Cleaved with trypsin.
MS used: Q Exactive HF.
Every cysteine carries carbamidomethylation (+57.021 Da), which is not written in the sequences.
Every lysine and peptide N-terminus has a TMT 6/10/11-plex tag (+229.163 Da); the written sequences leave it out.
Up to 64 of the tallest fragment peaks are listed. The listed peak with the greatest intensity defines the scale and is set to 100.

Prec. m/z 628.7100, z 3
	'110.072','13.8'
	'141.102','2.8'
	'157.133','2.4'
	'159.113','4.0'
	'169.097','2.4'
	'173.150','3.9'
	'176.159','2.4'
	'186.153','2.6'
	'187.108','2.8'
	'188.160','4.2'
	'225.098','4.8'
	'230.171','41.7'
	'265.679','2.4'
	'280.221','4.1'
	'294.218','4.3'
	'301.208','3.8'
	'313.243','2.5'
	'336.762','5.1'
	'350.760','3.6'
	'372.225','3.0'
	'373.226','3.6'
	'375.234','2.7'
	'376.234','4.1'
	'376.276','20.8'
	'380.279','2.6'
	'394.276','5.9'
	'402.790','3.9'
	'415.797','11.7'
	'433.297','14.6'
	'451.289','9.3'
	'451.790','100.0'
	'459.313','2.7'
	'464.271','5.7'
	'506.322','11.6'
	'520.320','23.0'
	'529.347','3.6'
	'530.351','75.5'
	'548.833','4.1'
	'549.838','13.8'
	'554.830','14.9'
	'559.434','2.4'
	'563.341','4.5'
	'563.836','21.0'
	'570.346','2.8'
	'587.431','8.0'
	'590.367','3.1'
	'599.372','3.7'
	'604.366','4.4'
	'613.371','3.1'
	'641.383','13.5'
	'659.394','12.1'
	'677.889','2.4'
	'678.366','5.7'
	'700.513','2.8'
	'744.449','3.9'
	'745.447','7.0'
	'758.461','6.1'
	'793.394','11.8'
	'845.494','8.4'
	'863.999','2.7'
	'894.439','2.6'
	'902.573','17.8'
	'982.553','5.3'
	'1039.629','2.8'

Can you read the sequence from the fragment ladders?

The precursor at m/z 628.7100 with charge 3+ has a neutral mass of 1883.108 Da.

y series from the C-terminal end, starting value H2O + H+ (19.018):
y1 376.276: +357.258 = K(+229.16)
y2 433.297: +57.021 = G
y3 530.351: +97.054 = P
y4 659.394: +129.043 = E
y5 758.461: +99.067 = V
y6 845.494: +87.033 = S
y7 982.553: +137.059 = H
How far from the last y ion to MH+? 901.56 = an unresolved gap

b-ion series, N-terminus onward, starting at 1.007 (a proton):
b1 587.431: +586.424 = K(+229.16) with the terminal +229.16
b2 700.513: +113.082 = L/I
b4 902.573: +202.060 = a mass that would fit A + M, or D + S
b5 1039.629: +137.056 = H

Putting the steps together: KL<202.060>HSVEPGK. This is not a full sequence. Read L as L or I.

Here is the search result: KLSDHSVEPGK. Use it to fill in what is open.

SD accounts for the 202.060 gap (calc. 202.059).
The peptide's calculated mass is 1883.108 Da.

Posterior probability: 0.99
Annotated peaks: [(110.072, "imm. H"), (159.113, "int SV-28"), (169.097, "int SV-18"), (187.108, "int SV"), (225.098, "int HS"), (230.171, "intact tag"), (265.679, "y3^2"), (294.218, "b1^2"), (350.760, "b2^2"), (376.276, "y1"), (394.276, "b3^2"), (433.297, "y2"), (451.790, "b4^2"), (520.320, "b5^2"), (530.351, "y3"), (554.830, "b6-18^2"), (559.434, "a1"), (563.836, "b6^2"), (587.431, "b1"), (604.366, "b7-18^2"), (613.371, "b7^2"), (641.383, "y4-18"), (659.394, "y4"), (677.889, "b8^2"), (700.513, "b2"), (758.461, "y5"), (845.494, "y6"), (902.573, "b4"), (982.553, "y7"), (1039.629, "b5")]